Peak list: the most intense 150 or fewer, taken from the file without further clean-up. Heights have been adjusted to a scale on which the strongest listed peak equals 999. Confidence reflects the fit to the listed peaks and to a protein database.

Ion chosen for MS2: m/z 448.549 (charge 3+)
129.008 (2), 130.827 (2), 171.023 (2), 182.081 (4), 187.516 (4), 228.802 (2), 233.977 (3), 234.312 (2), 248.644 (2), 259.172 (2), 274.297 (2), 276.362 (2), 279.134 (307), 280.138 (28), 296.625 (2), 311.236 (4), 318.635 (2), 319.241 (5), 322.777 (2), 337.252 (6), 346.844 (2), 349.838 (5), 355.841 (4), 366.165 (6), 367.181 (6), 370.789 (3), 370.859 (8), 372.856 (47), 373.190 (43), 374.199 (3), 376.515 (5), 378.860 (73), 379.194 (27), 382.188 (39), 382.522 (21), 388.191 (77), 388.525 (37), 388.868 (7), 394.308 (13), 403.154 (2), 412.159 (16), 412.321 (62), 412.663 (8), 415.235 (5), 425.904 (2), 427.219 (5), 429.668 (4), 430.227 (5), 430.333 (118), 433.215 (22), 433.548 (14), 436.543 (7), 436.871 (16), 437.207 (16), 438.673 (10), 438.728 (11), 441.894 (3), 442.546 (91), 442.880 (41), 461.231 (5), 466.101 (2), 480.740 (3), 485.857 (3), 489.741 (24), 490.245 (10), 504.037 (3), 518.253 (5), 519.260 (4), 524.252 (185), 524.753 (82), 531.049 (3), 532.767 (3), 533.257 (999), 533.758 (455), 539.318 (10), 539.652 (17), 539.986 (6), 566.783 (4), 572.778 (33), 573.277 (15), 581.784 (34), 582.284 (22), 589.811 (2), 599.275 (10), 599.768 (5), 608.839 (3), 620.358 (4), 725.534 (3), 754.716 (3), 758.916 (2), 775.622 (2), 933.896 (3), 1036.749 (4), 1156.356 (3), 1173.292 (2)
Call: KGGSFGGRSSGSPY
Reliability: 0.60
Alternative assignments: anything else 0.40
Neutral mass: 1342.625 Da
Identified fragments: 182.081: y1 | 279.134: y2 | 280.138: y2 isotope | 366.165: y3 | 374.199: b8²⁺ | 388.191: internal-GRSS | 442.546: precursor-H2O³⁺ | 442.880: precursor-H2O³⁺ isotope | 461.231: b10²⁺ | 480.740: b11-H2O²⁺ | 489.741: b11²⁺ | 490.245: b11²⁺ isotope | 524.252: b12-H2O²⁺ | 524.753: b12-H2O²⁺ isotope | 533.257: b12²⁺ | 533.758: b12²⁺ isotope | 572.778: b13-H2O²⁺ | 573.277: b13-H2O²⁺ isotope | 581.784: b13²⁺ | 582.284: b13²⁺ isotope | 599.275: y13-H2O²⁺ | 599.768: y13-NH3²⁺

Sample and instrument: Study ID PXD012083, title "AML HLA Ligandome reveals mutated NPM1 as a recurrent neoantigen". The sample comes from Homo sapiens. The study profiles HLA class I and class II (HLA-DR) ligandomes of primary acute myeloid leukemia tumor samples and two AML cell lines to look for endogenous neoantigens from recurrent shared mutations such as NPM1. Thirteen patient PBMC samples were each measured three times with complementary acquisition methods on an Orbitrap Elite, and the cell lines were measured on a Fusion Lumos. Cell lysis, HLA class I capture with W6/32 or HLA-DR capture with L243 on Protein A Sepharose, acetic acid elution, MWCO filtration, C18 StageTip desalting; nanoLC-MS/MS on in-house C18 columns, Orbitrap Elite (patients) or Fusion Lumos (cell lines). Experimental condition: material: peripheral blood mononuclear cells; clinical group: acute myeloid leukemia; extract: HLA-bound peptides (immunoprecipitation). Enzyme: none (no digestion step). MS/MS fragmentation: CID.